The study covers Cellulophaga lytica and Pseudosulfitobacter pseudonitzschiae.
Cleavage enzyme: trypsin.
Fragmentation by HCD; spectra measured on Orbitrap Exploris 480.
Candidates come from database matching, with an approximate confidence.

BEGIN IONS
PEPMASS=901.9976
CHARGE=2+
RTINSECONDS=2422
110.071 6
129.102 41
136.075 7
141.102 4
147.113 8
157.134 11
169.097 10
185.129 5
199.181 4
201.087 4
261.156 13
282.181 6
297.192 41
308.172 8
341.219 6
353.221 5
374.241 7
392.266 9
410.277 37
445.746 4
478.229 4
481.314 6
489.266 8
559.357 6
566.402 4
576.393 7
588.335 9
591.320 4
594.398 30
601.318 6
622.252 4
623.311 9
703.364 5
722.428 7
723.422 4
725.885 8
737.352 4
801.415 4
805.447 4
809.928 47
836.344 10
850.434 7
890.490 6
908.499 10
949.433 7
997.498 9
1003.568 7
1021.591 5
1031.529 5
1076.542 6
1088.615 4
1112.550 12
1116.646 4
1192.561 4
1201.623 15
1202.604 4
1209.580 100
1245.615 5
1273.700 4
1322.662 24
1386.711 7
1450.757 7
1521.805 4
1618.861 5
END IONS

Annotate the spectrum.
y1-H2O (129.102); internal PA-CO (141.102); y1 (147.113); a2 (157.134); internal PA (169.097); b2 (185.129); y2 (261.156); b3 (282.181); internal PAK (297.192); b4 (353.221); y3 (374.241); internal LPAK (410.277); b5 (481.314); y4 (489.266); a6 (566.402); b6-H2O (576.393); y5 (588.335); b6 (594.398); internal PDFFD (622.252); y6 (703.364); y12^2 (725.885); y14-NH3^2 (801.415); y14^2 (809.928); y7 (850.434); y8 (997.498); y10-NH3 (1192.561); y10 (1209.580); y11 (1322.662); y12 (1450.757); y13 (1521.805); y14 (1618.861)

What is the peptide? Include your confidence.
1) ALPAKLPDFFDVDINK (fairly confident, 90%)
Probably co-isolated: VAHINVQQLLQEMPAMKQADAELK, 3+, precursor 902.48. Ions: b3 (308.172); b8 (890.490); b9 (1003.568); y11 (1201.623)